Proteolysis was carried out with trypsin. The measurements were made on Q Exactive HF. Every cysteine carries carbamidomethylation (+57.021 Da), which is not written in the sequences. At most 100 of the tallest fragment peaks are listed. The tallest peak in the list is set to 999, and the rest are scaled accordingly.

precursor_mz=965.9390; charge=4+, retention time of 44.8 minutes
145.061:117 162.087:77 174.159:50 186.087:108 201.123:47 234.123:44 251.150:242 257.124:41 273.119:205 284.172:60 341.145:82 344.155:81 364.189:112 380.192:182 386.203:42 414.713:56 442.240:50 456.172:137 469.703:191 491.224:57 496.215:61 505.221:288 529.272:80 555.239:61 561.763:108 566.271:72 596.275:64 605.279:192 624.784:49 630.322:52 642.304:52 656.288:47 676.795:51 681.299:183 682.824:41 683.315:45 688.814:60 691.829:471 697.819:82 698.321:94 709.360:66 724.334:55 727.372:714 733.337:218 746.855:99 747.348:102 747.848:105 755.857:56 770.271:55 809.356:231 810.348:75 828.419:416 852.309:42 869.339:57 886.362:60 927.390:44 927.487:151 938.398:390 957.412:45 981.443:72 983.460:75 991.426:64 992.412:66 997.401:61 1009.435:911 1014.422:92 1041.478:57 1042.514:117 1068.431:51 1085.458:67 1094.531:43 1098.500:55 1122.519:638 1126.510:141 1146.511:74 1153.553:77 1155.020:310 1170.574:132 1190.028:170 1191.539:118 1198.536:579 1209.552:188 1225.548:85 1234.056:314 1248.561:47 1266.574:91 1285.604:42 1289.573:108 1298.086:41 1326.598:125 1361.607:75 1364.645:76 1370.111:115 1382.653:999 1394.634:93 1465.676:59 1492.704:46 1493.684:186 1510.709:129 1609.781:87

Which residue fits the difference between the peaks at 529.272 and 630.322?
That is a gap of 101.050, so it matches threonine (T) (residue mass 101.048).

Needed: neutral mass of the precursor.
Neutral mass = 4 × (m/z − 1.00728) = 3859.727 Da.

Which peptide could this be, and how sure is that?
* LHEWDQEALSGQASGGNDNNQVQPDQDVTPTSGTHK, probability 0.99

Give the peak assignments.
284.172 y2 | 442.240 y4 | 529.272 y5 | 630.322 y6 | 727.372 y7 | 364.189 y7(2+) | 828.419 y8 | 414.713 y8(2+) | 927.487 y9 | 1042.514 y10 | 1170.574 y11 | 1285.604 y12 | 1382.653 y13 | 691.829 y13(2+) | 1510.709 y14 | 755.857 y14(2+) | 1609.781 y15 | 983.460 y18(2+) | 1126.510 y21(2+) | 1155.020 y22(2+) | 1198.536 y23(2+) | 1234.056 y24(2+) | 1298.086 y25(2+) | 1326.598 y26(2+) | 1370.111 y27(2+) | 251.150 b2 | 380.192 b3 | 566.271 b4 | 681.299 b5 | 809.356 b6 | 938.398 b7 | 469.703 b7(2+) | 1009.435 b8 | 505.221 b8(2+) | 1122.519 b9 | 561.763 b9(2+) | 1209.552 b10 | 605.279 b10(2+) | 1266.574 b11 | 1394.634 b12 | 697.819 b12(2+) | 1465.676 b13 | 733.337 b13(2+) | 709.360 y7-H2O | 1153.553 y11-NH3 | 1364.645 y13-H2O | 682.824 y13-H2O(2+) | 683.315 y13-NH3(2+) | 1492.704 y14-H2O | 1493.684 y14-NH3 | 746.855 y14-H2O(2+) | 747.348 y14-NH3(2+) | 1146.511 y22-NH3(2+) | 1190.028 y23-NH3(2+) | 1225.548 y24-NH3(2+) | 1289.573 y25-NH3(2+) | 1361.607 y27-NH3(2+) | 991.426 b8-H2O | 992.412 b8-NH3 | 496.215 b8-H2O(2+) | 1191.539 b10-H2O | 596.275 b10-H2O(2+) | 1248.561 b11-H2O | 624.784 b11-H2O(2+) | 688.814 b12-H2O(2+) | 724.334 b13-H2O(2+) | 981.443 a8 | 1094.531 a9 | 145.061 int SG | 186.087 int GQ | 201.123 int LS | 257.124 int GQA | 273.119 int SGQ | 341.145 int QPD | 344.155 int SGQA | 386.203 int LSGQ | 456.172 int PDQD | 555.239 int PDQDV | 656.288 int PDQDVT | 698.321 b12(2+) iso1 | 747.848 y14-NH3(2+) iso1